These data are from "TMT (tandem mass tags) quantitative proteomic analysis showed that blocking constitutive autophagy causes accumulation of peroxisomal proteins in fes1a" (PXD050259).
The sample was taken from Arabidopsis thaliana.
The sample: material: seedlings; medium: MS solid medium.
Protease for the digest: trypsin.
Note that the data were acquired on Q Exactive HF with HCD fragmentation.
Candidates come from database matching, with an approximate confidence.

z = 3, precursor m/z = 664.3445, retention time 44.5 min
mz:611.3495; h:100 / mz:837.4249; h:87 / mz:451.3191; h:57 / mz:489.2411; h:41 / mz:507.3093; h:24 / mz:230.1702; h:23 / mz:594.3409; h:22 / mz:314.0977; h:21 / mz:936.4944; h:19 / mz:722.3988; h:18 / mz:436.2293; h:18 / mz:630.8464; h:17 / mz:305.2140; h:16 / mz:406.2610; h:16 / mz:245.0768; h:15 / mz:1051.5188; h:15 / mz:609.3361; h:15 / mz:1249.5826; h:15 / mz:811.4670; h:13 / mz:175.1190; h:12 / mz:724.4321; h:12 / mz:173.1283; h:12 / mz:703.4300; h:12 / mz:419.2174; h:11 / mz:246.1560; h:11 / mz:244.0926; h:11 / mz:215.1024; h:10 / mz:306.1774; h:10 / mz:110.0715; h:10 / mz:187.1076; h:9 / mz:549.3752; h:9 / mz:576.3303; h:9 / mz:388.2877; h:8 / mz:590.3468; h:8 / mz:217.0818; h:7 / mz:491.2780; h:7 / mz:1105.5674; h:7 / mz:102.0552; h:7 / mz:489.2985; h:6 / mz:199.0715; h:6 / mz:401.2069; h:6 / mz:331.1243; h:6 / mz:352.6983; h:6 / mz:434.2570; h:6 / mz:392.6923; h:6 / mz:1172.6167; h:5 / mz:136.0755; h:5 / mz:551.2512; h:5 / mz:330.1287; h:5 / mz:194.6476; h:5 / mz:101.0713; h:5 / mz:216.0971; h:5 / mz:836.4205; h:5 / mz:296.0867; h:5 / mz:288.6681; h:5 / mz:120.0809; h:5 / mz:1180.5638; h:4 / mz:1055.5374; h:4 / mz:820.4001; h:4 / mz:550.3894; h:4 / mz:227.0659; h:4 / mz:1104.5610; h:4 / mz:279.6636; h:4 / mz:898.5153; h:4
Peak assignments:
451.32 y1 +K(+304.21)
611.35 y2 +C(+57.02)
306.18 y2^2+
724.43 y3 +I
811.47 y4 +S
1055.54 y6 +DE
406.26 b1 +(+304.21)-T
507.31 b2 +T
594.34 b3 +S
722.40 b4 +Q
837.42 b5 +D
936.49 b6 +V
1051.52 b7 +D
1180.56 b8 +E
489.30 b2-H2O
576.33 b3-H2O
820.40 b5-NH3
1249.58 b9-H2O
187.11 internal DV-CO
199.07 internal ES-H2O
215.10 internal DV
216.10 internal SQ
217.08 internal ES
227.07 internal DE-H2O
244.09 internal QD
245.08 internal DE
330.13 internal DVD
331.12 internal SQD
101.07 imm Q
102.06 imm E
305.21 whole tag
Best match: (+304.21)-TTSQDVDESIC(+57.02)K(+304.21)
Posterior probability: 99%
Other candidates: none
PTMs: a TMTpro tag on the N-terminus, carbamidomethylation on C11 and a TMTpro tag on K12
Mass error: -2.9 ppm
Share of listed intensity explained: 63%
Bond coverage: 11 of 11
Observed mass: 1990.012 Da
Residues the ladder does not order: none